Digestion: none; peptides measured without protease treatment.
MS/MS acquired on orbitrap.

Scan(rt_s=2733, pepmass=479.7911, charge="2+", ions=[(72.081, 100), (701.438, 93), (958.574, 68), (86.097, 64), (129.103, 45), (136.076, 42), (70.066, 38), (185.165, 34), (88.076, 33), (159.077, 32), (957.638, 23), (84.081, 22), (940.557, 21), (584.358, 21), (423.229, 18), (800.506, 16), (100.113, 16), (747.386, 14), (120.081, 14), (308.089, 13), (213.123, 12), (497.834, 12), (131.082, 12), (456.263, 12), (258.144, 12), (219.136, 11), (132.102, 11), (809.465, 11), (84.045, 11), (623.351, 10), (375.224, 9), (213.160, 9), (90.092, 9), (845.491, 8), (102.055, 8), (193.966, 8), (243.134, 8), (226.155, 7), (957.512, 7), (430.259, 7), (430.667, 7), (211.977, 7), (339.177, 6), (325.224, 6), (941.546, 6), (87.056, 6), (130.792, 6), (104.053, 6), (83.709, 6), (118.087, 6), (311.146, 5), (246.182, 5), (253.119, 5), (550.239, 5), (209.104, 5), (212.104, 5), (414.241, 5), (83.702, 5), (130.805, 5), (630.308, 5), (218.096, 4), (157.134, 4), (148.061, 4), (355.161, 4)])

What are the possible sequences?
SAVPKVMKV
Certainty: 0.90
Competing matches: nothing close

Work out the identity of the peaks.
72.081 (imm V), 701.438 (y6+), 958.574 (p+), 70.066 (imm P), 159.077 (b2+), 84.081 (imm K-NH3), 584.358 (PKVMK internal), 800.506 (y7+), 131.082 (a2+), 456.263 (PKVM internal), 258.144 (b3+), 325.224 (VPK internal), 104.053 (imm M), 118.087 (y1+), 246.182 (y2+)

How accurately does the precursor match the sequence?
The mass error is -0.5 ppm, as the calculated m/z is 479.7913.

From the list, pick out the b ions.
b2 and b3.

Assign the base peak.
The peak at m/z 72.081 is assigned to imm V, which represents the immonium ion of valine.

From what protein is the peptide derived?
ADP-ribosylation factor-binding protein GGA1 (GGA1, Q9UJY5), residues 562 to 570.